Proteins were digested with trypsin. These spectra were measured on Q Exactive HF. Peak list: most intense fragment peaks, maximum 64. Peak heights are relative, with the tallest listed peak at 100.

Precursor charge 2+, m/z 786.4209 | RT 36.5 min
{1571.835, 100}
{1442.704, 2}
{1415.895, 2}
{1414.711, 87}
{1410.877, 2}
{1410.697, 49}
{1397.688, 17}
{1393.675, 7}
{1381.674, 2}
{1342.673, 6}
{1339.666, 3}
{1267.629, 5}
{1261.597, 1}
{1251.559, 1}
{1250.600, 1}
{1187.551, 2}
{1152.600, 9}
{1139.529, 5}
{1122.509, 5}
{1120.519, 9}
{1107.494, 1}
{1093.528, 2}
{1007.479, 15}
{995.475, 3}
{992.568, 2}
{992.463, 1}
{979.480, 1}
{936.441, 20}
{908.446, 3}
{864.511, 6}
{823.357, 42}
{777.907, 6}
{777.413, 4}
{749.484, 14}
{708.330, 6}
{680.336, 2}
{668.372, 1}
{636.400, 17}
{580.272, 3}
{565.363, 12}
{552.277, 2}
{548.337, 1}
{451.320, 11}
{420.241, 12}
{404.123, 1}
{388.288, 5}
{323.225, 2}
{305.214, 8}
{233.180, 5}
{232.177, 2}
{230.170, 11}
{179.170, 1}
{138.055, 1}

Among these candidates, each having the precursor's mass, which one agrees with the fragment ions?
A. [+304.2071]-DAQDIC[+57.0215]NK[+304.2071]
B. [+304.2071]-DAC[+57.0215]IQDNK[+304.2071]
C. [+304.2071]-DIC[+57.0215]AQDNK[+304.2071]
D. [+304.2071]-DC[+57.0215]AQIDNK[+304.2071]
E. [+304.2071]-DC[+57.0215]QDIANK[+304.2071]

E, [+304.2071]-DC[+57.0215]QDIANK[+304.2071]. Matched ions (b and y): 5 for A, 5 for B, 5 for C, 7 for D and 13 for E.

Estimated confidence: confident
Fragment assignments: 451.320 is y1 | 565.363 is y2 | 636.400 is y3 | 749.484 is y4 | 864.511 is y5 | 992.568 is y6 | 1152.600 is y7 | 420.241 is b1 | 580.272 is b2 | 708.330 is b3 | 823.357 is b4 | 936.441 is b5 | 1007.479 is b6 | 548.337 is y2-17 | 552.277 is a2 | 680.336 is a3 | 908.446 is a5 | 979.480 is a6 | 777.413 is precursor-18^2 | 777.907 is precursor-17^2 | 1571.835 is precursor | 404.123 is internal C[+57.0215]QD | 305.214 is whole tag